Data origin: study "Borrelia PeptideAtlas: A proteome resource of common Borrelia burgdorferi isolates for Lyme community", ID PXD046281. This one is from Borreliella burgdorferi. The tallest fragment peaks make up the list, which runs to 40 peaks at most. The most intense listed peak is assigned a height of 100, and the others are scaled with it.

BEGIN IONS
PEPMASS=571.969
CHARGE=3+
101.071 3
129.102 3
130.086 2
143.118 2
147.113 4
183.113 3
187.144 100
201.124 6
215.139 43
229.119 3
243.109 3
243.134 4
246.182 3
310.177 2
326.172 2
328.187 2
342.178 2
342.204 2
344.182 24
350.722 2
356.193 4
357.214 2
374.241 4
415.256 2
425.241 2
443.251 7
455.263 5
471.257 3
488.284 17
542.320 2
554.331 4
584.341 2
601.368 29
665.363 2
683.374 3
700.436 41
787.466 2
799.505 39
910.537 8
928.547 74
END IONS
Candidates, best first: unknown
Measured neutral mass: 1712.885 Da